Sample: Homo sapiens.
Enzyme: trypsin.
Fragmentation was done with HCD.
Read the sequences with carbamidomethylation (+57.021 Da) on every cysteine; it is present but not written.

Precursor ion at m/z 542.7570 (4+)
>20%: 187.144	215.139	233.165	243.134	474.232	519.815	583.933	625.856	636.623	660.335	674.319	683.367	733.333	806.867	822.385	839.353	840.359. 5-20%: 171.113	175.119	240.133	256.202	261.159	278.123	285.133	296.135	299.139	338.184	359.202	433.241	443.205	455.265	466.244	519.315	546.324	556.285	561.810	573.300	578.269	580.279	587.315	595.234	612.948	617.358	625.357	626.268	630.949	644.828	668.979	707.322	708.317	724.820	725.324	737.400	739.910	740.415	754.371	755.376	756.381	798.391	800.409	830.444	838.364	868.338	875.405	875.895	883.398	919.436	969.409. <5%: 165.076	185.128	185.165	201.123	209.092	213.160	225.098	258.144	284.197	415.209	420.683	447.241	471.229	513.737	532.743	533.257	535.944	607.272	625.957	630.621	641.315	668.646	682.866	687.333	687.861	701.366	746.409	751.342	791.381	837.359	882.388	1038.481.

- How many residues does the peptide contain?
  Number of residues: 17.

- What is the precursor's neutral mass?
  Multiplying (m/z − 1.00728) by 4 gives a neutral mass of 2166.999 Da.

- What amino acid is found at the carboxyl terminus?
  Arginine, R.

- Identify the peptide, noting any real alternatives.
  FLASHFPNRTDQQCQYR (very high)

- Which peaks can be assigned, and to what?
  y1 175.119; a2 233.165; b2 261.159; int. ASH-H2O 278.123; int. ASH 296.135; y2 338.184; int. ASHF 443.205; y3 466.244; b5 556.285; y13³⁺ 583.933; y14³⁺ 612.948; y4 626.268; y15³⁺ 636.623; y16³⁺ 674.319; y11-NH3²⁺ 724.820; y11-NH3²⁺ isotope 725.324; y11²⁺ 733.333; b7 800.409; y12²⁺ 806.867; y13²⁺ 875.405; y6 882.388